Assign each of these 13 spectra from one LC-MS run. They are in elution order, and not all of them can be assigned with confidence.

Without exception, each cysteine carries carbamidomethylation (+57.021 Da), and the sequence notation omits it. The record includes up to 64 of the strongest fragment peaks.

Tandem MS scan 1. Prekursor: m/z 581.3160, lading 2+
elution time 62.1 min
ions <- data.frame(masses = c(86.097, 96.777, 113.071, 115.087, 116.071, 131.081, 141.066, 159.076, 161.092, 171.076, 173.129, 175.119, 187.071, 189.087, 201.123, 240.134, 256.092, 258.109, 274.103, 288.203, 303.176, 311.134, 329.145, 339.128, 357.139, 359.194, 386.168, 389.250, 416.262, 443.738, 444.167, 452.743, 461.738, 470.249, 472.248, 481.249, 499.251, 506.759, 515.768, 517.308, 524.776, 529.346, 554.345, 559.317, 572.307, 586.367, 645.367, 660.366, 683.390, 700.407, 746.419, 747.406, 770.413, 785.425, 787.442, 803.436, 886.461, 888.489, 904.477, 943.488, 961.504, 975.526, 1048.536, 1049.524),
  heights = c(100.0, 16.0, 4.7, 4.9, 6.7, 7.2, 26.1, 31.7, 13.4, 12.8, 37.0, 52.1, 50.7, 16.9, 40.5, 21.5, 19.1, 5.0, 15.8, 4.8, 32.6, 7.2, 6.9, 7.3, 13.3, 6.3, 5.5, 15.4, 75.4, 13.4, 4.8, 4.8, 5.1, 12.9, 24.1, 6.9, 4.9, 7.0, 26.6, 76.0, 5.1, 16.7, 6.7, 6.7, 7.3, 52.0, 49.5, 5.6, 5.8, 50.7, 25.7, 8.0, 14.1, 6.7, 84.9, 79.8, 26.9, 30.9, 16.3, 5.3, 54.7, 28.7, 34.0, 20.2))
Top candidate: LSGTGTQGATLR (0.99)
Bond coverage: 10 of 11
Fragment matches: imm. L/I = 86.097; y8 = 803.436; y5 = 517.308; y10 = 961.504; y1 = 175.119; y6 = 645.367; b2 = 201.123; a2 = 173.129; y11 = 1048.536; internal-GT = 159.076; y9-H2O = 886.461; y11-H2O++ = 515.768; internal-GT-H2O = 141.066; y7 = 746.419; y10-H2O++ = 472.248; b3-H2O = 240.134; y9 = 904.477; y3 = 389.250; y9-H2O++ = 443.738; p-H2O++ = 572.307; internal-GT-CO = 131.081; y10++ = 481.249; y8-H2O = 785.425; b4 = 359.194; y10-H2O = 943.488; y11++ = 524.776; b6-H2O = 499.251; y2 = 288.203; y9++ = 452.743

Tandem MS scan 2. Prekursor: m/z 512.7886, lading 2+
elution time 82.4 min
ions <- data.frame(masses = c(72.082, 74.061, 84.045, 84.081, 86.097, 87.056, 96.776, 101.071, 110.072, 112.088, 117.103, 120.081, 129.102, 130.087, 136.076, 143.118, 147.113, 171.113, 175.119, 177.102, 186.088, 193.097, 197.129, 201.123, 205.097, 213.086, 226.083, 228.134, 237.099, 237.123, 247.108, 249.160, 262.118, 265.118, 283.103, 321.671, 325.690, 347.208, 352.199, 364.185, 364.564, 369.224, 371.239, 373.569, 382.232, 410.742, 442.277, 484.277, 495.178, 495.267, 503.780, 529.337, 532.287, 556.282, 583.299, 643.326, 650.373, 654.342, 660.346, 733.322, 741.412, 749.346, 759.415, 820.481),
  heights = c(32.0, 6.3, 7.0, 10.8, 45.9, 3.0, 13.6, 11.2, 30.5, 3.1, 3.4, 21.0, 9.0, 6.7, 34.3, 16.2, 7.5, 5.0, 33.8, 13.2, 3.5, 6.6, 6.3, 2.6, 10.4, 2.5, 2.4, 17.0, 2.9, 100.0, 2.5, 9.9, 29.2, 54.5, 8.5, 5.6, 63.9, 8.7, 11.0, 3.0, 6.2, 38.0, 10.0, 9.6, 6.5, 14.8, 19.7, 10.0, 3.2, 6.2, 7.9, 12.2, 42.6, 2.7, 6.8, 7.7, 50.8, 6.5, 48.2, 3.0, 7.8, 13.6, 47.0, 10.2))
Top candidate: GFGIHAAPVR (0.99)
Bond coverage: 7 of 9
Fragment matches: y6++ = 325.690; y6 = 650.373; imm. L/I = 86.097; y1 = 175.119; imm. V = 72.082; imm. H = 110.072; b3 = 262.118; imm. F = 120.081; y4 = 442.277; internal-GI-CO = 143.118; y8++ = 410.742; a2 = 177.102; b2 = 205.097; y8 = 820.481; y3 = 371.239; y9++ = 484.277; p-H2O++ = 503.780; b6 = 583.299; y7++ = 382.232; b7 = 654.342; internal-PV = 197.129; internal-GI = 171.113; imm. R-NH3 = 112.088

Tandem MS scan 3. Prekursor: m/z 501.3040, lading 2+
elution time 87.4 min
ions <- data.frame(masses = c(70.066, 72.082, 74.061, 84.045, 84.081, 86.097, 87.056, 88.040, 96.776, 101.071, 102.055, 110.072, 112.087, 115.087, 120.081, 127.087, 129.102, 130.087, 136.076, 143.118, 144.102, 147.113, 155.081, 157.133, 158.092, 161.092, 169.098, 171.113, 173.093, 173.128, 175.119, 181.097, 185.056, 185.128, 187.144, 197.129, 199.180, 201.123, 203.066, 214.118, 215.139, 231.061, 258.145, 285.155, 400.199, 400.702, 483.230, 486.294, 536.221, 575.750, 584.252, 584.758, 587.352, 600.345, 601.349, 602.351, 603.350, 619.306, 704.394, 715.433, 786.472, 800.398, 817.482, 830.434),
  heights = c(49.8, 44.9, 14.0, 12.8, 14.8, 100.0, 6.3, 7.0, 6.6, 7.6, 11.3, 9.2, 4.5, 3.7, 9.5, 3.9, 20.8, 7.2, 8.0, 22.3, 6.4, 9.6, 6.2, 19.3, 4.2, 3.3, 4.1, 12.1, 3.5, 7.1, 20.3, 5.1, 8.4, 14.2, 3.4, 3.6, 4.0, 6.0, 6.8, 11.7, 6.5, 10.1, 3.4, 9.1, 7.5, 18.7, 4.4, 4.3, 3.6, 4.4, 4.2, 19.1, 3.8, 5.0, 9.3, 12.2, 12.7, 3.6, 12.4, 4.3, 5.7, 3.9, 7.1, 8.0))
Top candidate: ALITSVAAQK (0.99)
Bond coverage: 5 of 9
Fragment matches: imm. L/I = 86.097; imm. V = 72.082; y1-H2O = 129.102; a2 = 157.133; imm. K-NH3 = 84.081; b2 = 185.128; imm. T = 74.061; imm. Q-NH3 = 84.045; y6 = 603.350; y7 = 704.394; y1 = 147.113; imm. Q = 101.071; y1-NH3 = 130.087; y8 = 817.482; b5 = 486.294; y2-NH3 = 258.145

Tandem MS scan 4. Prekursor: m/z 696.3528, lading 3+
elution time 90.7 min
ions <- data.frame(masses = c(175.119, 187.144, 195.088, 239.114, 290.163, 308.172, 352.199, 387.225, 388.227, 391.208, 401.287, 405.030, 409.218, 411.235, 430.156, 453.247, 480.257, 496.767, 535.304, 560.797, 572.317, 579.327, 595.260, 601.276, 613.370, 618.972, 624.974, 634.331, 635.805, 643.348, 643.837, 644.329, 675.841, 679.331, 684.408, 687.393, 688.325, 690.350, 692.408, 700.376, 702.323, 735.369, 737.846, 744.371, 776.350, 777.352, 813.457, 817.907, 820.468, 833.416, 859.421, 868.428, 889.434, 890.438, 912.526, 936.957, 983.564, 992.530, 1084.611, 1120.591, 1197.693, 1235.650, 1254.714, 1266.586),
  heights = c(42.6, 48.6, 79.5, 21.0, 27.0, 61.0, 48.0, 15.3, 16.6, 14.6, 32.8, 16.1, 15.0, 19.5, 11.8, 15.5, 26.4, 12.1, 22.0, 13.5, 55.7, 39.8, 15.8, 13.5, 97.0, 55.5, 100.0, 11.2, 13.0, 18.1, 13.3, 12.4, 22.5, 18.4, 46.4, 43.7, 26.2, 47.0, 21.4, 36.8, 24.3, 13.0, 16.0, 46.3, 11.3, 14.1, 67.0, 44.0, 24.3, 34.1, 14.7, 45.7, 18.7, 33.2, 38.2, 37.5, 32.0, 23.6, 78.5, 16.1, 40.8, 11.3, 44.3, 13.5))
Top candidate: TIHTFHTEGAGGGHAPDIIR (0.99)
Bond coverage: 12 of 19
Fragment matches: y18+++ = 624.974; y5 = 613.370; a2 = 187.144; b3 = 352.199; p-H2O+++ = 690.350; y6 = 684.408; y15++ = 744.371; y17++ = 868.428; y16++ = 817.907; y1 = 175.119; y18++ = 936.957; y3 = 401.287; b14++ = 702.323; y10 = 992.530; y14++ = 675.841; y7++ = 411.235; y12 = 1120.591; b15++ = 737.846; b4 = 453.247; y17-H2O++ = 859.421; b13 = 1266.586; y12++ = 560.797; y15-H2O++ = 735.369; y10++ = 496.767

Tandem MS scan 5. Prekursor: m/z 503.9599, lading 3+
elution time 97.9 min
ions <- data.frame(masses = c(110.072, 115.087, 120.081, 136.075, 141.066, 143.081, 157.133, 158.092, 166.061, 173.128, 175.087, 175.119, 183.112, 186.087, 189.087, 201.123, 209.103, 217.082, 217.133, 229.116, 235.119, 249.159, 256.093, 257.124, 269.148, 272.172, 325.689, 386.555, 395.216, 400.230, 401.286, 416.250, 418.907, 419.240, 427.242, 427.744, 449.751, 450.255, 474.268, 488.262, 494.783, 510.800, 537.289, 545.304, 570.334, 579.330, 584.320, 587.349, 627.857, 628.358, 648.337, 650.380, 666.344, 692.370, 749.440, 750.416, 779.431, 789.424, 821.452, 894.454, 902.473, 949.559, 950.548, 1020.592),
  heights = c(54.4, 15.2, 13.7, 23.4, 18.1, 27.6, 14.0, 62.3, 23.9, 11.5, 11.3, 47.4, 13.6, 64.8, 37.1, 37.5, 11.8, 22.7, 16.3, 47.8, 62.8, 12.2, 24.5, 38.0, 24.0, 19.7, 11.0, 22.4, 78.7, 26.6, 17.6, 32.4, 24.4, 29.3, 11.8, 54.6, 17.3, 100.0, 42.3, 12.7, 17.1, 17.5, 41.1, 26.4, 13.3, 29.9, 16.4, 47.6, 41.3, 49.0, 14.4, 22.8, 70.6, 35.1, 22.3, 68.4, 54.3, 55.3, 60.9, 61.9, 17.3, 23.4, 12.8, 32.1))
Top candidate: AALPHASIVLHQPR (0.99)
Bond coverage: 11 of 13
Fragment matches: y1-NH3 = 158.092; imm. H = 110.072; y11++ isotope = 628.358; y1 = 175.119; y11++ = 627.857; y4 = 537.289; y9 = 1020.592; y10++ = 579.330; internal-ALPH = 419.240; b2 = 143.081; y3 = 400.230; y11+++ = 418.907; y4++ = 269.148; y8 = 949.559; y6 = 749.440; y2 = 272.172; y9++ = 510.800; a2 = 115.087; y5++ = 325.689

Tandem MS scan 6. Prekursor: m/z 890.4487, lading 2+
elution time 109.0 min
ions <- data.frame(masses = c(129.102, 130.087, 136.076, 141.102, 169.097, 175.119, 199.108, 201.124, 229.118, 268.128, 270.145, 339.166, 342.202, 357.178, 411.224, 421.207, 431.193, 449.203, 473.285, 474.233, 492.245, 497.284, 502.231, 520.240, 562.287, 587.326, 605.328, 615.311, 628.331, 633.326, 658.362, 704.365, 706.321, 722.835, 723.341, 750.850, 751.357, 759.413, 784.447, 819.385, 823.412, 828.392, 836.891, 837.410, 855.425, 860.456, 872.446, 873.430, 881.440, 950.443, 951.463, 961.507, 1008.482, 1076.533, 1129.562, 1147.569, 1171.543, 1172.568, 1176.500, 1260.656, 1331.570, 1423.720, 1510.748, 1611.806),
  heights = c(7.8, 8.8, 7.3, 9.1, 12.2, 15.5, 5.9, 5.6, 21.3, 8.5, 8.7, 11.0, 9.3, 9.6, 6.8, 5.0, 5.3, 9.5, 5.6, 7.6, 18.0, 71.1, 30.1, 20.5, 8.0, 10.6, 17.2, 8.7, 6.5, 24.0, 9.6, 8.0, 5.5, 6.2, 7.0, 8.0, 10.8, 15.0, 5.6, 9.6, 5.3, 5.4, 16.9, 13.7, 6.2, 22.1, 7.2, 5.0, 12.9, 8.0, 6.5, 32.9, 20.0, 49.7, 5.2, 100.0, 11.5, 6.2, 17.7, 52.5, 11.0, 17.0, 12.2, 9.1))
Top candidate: APTSYIADTTTANAQVR (0.99)
Bond coverage: 13 of 16
Fragment matches: y11 = 1147.569; y12 = 1260.656; y10 = 1076.533; y9 = 961.507; b5-H2O = 502.231; b6 = 633.326; y8 = 860.456; b5 = 520.240; a5 = 492.245; a6 = 605.328; y13 = 1423.720; y1 = 175.119; y7 = 759.413; p-H2O++ = 881.440; y14 = 1510.748; b2 = 169.097; b4-H2O = 339.166; y5 = 587.326; y6 = 658.362; b4 = 357.178; b8 = 819.385; internal-PTSY = 449.203; y15 = 1611.806; a2 = 141.102; b3 = 270.145; b6-H2O = 615.311; b7 = 704.365; internal-PTSYI = 562.287; imm. Y = 136.076; internal-PT = 199.108; y4 = 473.285; y11-H2O = 1129.562

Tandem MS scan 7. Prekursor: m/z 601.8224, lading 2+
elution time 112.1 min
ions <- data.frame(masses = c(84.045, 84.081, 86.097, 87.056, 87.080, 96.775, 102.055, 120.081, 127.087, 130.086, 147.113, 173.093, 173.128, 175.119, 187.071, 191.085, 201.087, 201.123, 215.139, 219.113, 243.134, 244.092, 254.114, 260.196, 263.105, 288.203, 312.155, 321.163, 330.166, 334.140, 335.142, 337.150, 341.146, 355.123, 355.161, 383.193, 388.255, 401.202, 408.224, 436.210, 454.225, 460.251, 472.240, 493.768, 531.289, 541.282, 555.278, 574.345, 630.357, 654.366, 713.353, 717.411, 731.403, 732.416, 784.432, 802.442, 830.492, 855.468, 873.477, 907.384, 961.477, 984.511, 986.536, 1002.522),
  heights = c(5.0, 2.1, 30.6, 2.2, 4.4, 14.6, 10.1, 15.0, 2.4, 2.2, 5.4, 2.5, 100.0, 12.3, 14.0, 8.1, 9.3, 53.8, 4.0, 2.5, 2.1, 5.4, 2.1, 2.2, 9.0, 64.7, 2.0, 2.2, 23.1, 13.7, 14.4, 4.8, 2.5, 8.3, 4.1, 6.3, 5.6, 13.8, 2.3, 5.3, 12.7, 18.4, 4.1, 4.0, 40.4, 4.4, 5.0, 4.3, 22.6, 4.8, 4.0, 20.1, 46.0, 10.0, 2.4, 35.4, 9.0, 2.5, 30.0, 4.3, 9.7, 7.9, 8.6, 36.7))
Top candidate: SIEAATVAGDIR (0.99)
Bond coverage: 9 of 11
Fragment matches: a2 = 173.128; y2 = 288.203; b2 = 201.123; y7 = 731.403; y5 = 531.289; y10 = 1002.522; y8 = 802.442; imm. L/I = 86.097; y9 = 873.477; b3 = 330.166; y6 = 630.357; y4 = 460.251; b4 = 401.202; b5-H2O = 454.225; y1 = 175.119; imm. E = 102.055; internal-EA = 201.087; y10-H2O = 984.511; b4-H2O = 383.193; internal-AGD = 244.092; imm. E-H2O = 84.045; b6-H2O = 555.278; b5 = 472.240; internal-IE-CO = 215.139; y9-H2O = 855.468; internal-AT = 173.093; y8-H2O = 784.432; internal-IE = 243.134; b3-H2O = 312.155

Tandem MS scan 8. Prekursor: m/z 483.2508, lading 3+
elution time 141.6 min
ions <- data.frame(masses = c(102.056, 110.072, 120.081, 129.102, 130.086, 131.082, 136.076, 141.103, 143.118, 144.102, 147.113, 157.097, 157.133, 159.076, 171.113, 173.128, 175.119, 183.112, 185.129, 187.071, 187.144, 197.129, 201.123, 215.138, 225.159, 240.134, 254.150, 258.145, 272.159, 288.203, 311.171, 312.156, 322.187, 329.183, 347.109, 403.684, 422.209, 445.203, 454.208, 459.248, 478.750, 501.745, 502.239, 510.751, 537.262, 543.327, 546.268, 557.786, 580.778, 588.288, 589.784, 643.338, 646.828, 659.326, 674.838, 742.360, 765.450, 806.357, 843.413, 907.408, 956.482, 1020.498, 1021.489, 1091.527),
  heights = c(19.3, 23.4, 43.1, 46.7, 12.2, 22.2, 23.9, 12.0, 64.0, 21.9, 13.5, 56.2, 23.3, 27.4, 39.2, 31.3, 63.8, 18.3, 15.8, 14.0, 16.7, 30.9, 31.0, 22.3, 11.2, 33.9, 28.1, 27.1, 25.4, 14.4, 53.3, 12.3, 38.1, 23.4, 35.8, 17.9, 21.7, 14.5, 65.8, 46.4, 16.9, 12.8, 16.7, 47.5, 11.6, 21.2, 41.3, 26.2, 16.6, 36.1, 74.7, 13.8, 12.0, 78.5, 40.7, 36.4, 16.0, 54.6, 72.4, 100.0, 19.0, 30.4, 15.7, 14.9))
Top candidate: VGLSALTM(ox)AEHFR (0.99)
Bond coverage: 12 of 12
Fragment matches: y7 = 907.408; y5 = 659.326; y10++ = 589.784; y7-CH4SO = 843.413; y7++ = 454.208; internal-GL-CO = 143.118; y1 = 175.119; b2 = 157.097; y6 = 806.357; y8++ = 510.751; a2 = 129.102; y3 = 459.248; imm. F = 120.081; y9++ = 546.268; y12++ = 674.838; internal-GL = 171.113; y2 = 322.187; y6-CH4SO = 742.360; y4 = 588.288; internal-GLS-H2O = 240.134; internal-LS-CO = 173.128; internal-LS = 201.123; internal-LT-H2O = 197.129; y8 = 1020.498; internal-LSA-H2O = 254.150; internal-SA = 159.076; internal-GLS = 258.145; y10-CH4SO++ = 557.786; internal-LSA = 272.159; imm. H = 110.072; internal-GLSA = 329.183; internal-AL-CO = 157.133; internal-LT = 215.138; internal-SA-CO = 131.082; y7-CH4SO++ = 422.209; imm. E = 102.056; internal-LS-H2O = 183.112; y6++ = 403.684; y8-CH4SO++ = 478.750; internal-LT-CO = 187.144; y8-NH3++ = 502.239; y10-H2O++ = 580.778; internal-AL = 185.129; y9 = 1091.527; y7-H2O++ = 445.203; y8-H2O++ = 501.745; y9-H2O++ = 537.262

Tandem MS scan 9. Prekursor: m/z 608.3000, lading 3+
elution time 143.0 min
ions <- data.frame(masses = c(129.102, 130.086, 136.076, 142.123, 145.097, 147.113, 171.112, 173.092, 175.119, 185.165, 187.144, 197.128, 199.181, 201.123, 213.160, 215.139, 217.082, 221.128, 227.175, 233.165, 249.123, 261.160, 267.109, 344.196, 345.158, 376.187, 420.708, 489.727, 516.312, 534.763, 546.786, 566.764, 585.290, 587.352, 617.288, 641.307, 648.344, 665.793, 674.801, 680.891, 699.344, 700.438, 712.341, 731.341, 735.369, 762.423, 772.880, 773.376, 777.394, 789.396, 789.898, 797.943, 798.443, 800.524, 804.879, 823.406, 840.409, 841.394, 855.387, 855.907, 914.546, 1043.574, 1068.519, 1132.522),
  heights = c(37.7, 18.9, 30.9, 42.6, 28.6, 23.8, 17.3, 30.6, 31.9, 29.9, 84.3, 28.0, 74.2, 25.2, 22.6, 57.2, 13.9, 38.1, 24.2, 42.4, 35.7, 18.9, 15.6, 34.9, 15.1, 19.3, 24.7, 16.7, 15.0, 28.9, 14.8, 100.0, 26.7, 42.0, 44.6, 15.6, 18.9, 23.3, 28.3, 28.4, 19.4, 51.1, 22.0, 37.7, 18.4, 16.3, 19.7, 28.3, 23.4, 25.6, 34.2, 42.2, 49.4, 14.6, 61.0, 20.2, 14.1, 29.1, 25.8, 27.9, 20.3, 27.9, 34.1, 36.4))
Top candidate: ITFLDTPGHEAFTAM(ox)R (0.60); or LTFLDTPGHEAFTAM(ox)R (0.40)
The sequence fits with Ile and with Leu.
Fragment matches (best match): y10++ = 566.764; a2 = 187.144; y14++ = 804.879; b2 = 215.139; y11++ = 617.288; y13++ = 731.341; y10 = 1132.522; b3-H2O = 344.196; y10-CH4SO = 1068.519; y1 = 175.119; y7 = 841.394; y10-CH4SO++ = 534.763; y14-CH4SO++ isotope = 773.376; y12++ = 674.801; b2-H2O = 197.128; y11-CH4SO++ = 585.290; y7-CH4SO = 777.394; y12-H2O++ = 665.793; y6 = 712.341; y14-CH4SO++ = 772.880; y13-CH4SO++ = 699.344; internal-FLD = 376.187; y6-CH4SO = 648.344; y8++ = 489.727; y5 = 641.307

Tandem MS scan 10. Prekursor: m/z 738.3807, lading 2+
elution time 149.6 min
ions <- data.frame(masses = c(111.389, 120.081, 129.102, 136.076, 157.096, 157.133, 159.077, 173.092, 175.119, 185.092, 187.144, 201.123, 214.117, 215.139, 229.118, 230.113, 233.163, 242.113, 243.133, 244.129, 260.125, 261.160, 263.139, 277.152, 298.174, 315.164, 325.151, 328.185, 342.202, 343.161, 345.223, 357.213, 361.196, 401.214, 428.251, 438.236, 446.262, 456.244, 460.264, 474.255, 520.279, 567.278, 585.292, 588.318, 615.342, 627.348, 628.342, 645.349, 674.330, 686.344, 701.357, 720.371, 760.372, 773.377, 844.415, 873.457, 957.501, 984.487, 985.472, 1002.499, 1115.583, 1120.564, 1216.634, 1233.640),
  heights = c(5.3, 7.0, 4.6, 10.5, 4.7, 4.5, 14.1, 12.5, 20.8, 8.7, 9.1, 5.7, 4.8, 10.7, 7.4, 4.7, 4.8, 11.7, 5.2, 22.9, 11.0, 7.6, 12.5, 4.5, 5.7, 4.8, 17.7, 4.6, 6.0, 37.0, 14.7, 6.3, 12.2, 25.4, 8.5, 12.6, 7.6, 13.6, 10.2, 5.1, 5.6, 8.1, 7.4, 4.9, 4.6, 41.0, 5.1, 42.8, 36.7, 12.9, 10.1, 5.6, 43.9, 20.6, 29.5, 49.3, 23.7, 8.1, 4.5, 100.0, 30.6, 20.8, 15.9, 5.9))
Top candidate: TGTTIELDGQVWR (0.99)
Bond coverage: 11 of 12
Fragment matches: y8 = 1002.499; y7 = 873.457; y6 = 760.372; y5 = 645.349; b4-H2O = 343.161; y9 = 1115.583; y1 = 175.119; y10 = 1216.634; b2 = 159.077; b5-H2O = 456.244; y2 = 361.196; b3-H2O = 242.113; b3 = 260.125; internal-TI = 215.139; y3 = 460.264; internal-TI-CO = 187.144; y8-H2O = 984.487; a5 = 446.262; b6-H2O = 585.292; internal-LD = 229.118; internal-LD-CO = 201.123; internal-IE = 243.133; b5 = 474.255; y4 = 588.318; y8-NH3 = 985.472

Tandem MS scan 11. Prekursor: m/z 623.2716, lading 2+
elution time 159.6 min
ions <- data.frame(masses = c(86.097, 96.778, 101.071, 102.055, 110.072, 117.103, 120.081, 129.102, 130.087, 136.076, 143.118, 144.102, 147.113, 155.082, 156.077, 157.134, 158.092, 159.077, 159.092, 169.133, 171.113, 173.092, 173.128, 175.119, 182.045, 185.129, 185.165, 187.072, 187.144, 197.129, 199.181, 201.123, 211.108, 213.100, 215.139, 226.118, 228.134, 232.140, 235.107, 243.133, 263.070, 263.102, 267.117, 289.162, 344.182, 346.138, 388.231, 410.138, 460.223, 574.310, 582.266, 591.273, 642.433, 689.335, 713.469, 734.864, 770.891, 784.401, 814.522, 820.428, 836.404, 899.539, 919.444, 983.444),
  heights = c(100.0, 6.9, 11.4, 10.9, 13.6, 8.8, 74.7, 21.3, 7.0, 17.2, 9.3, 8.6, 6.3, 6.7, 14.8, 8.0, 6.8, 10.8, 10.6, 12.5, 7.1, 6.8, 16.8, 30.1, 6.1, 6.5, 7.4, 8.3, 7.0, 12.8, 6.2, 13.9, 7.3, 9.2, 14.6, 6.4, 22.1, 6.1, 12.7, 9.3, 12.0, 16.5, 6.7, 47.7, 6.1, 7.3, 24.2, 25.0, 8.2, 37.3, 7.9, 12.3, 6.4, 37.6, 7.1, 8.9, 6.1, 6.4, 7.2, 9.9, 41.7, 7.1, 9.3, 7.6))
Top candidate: FDM(ox)FDWVGGR (0.99)
Bond coverage: 8 of 9
Fragment matches: imm. F = 120.081; y3 = 289.162; y7 = 836.404; y6 = 689.335; y5 = 574.310; y1 = 175.119; b3 = 410.138; y4 = 388.231; b2 = 263.102; a2 = 235.107; p-CH4SO++ = 591.273; imm. W = 159.092; y8-CH4SO = 919.444; y8 = 983.444; b3-CH4SO = 346.138; y1-NH3 = 158.092; y2 = 232.140

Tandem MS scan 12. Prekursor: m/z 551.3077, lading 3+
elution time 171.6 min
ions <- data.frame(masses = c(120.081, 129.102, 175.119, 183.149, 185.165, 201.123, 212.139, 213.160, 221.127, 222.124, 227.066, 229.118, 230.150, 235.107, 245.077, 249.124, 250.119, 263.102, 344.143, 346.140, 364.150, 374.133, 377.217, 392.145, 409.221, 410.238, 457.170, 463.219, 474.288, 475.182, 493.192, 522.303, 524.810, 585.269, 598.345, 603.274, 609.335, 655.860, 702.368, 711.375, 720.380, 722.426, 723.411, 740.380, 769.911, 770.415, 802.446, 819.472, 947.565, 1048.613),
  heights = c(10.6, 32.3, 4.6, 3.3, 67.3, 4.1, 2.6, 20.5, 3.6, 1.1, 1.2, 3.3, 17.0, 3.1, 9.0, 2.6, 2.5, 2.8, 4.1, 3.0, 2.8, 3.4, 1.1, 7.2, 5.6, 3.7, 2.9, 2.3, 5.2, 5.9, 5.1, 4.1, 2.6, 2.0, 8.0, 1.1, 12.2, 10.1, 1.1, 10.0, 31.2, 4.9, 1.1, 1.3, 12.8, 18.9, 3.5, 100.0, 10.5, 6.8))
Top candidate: IVEDFTKPLSLSFR (0.99)
Bond coverage: 11 of 13
Fragment matches: y7 = 819.472; a2 = 185.165; y12++ = 720.380; b2 = 213.160; y13++ isotope = 770.415; internal-TK = 230.150; y13++ = 769.911; y5 = 609.335; imm. F = 120.081; y8 = 947.565; y11++ = 655.860; y12-H2O++ = 711.375; internal-ED = 245.077; y10++ = 598.345; internal-EDF = 392.145; y9 = 1048.613; y3 = 409.221; y8++ = 474.288; internal-EDFT = 493.192; y1 = 175.119; internal-LS = 201.123; internal-VED = 344.143; y4 = 522.303; y7++ = 410.238; internal-FT-CO = 221.127; y7-NH3 = 802.446; internal-EDF-H2O = 374.133; internal-VE = 229.118; internal-SF = 235.107; internal-DFT-H2O = 346.140; internal-DFT = 364.150; internal-DF = 263.102; internal-TK-H2O = 212.139; internal-FT = 249.124; y9++ = 524.810; internal-ED-H2O = 227.066; internal-FTK = 377.217

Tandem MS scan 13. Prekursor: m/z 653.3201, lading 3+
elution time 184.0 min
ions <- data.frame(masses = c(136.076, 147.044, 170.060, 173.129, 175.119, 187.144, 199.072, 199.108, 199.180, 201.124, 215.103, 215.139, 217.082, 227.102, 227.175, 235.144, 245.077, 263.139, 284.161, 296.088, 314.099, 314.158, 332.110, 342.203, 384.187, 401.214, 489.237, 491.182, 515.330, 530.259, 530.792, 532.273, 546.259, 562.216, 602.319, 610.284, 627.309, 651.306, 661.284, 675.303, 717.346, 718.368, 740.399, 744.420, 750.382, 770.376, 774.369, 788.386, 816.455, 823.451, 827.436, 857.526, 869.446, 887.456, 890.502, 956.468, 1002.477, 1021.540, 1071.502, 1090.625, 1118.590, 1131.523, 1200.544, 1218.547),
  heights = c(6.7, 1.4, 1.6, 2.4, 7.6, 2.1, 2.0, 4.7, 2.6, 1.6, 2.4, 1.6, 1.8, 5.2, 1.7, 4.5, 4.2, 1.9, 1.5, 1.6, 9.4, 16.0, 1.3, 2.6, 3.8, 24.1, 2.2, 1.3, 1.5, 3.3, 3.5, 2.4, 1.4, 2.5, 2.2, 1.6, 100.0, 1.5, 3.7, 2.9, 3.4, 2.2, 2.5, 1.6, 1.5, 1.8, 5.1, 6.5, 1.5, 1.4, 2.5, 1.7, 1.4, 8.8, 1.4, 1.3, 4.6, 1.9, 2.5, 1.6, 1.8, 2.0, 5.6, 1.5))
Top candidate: ILDLM(ox)DAVDESIPEPER (0.99)
Bond coverage: 13 of 16
Fragment matches: y5 = 627.309; y3 = 401.214; y5++ = 314.158; internal-DES-H2O = 314.099; b8 = 887.456; y1 = 175.119; b7 = 788.386; b11-H2O = 1200.544; internal-PE = 227.102; internal-PE-CO = 199.108; b9 = 1002.477; internal-DE = 245.077; y3-NH3 = 384.187; b6 = 717.346; y4 = 530.259; a2 = 199.180; b3 = 342.203; y7 = 827.436; y9 = 1071.502; y6 = 740.399; internal-VD = 215.103; internal-SI-CO = 173.129; internal-LDLM(ox) = 489.237; b5 = 602.319; b10 = 1131.523; internal-ES-H2O = 199.072; internal-ES = 217.082; b7-H2O = 770.376; b2 = 227.175; internal-SI = 201.124; y5-NH3 = 610.284; b11 = 1218.547; b8-CH4SO = 823.451; b8-H2O = 869.446; internal-DLM(ox)D = 491.182; internal-DES = 332.110; y8 = 956.468

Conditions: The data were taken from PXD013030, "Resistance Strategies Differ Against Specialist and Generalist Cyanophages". The sample: organism: Synechococcus; treatment: cyanophage infection. Digestion of the proteins employed trypsin. How were the spectra acquired? On Q Exactive, using HCD.